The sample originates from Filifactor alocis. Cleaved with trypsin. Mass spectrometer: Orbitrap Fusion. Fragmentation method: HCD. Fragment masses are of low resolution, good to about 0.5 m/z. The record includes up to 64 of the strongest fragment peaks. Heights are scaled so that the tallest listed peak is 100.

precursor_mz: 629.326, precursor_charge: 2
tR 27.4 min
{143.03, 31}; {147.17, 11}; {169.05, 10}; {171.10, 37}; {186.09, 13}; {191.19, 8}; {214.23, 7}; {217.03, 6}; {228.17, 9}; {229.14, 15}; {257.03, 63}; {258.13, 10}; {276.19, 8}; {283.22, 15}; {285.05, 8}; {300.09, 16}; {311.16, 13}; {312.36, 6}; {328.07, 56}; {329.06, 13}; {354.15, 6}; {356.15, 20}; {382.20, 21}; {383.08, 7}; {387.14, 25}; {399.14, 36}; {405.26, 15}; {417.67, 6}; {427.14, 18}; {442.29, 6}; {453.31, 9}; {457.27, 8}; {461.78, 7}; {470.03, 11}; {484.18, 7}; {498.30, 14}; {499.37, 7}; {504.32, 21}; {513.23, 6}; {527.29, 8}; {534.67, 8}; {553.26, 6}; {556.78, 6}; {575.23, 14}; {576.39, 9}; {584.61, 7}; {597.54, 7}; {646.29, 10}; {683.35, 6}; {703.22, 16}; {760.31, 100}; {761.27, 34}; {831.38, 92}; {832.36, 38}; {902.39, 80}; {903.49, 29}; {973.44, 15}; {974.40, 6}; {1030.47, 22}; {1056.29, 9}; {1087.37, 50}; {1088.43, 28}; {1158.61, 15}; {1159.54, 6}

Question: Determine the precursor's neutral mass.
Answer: With 1.00728 as the proton mass, (m/z − 1.00728) × 2 = 1256.637 Da.

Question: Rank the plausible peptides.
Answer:
- VAGGAAAGGAAVEEK (confidence 99%)

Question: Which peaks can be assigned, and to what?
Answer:
m/z 143.03: a2
m/z 147.17: y1
m/z 171.10: b2
m/z 228.17: b3
m/z 257.03: a4
m/z 276.19: y2
m/z 285.05: b4
m/z 328.07: a5
m/z 356.15: b5
m/z 387.14: y3-H2O
m/z 399.14: a6
m/z 405.26: y3
m/z 427.14: b6
m/z 498.30: b7
m/z 504.32: y4
m/z 527.29: a8
m/z 575.23: y5
m/z 646.29: y6
m/z 683.35: b10
m/z 703.22: y7
m/z 760.31: y8
m/z 761.27: y8 isotope
m/z 831.38: y9
m/z 832.36: y9 isotope
m/z 902.39: y10
m/z 903.49: y10 isotope
m/z 973.44: y11
m/z 974.40: y11 isotope
m/z 1030.47: y12
m/z 1087.37: y13
m/z 1088.43: y13 isotope
m/z 1158.61: y14
m/z 1159.54: y14 isotope

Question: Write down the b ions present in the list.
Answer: b2, b3, b4, b5, b6, b7 and b10.

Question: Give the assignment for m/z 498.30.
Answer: What appears at m/z 498.30 is b7, namely the first 7 residues (VAGGAAA), charge 1+.

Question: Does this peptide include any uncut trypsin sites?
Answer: Zero.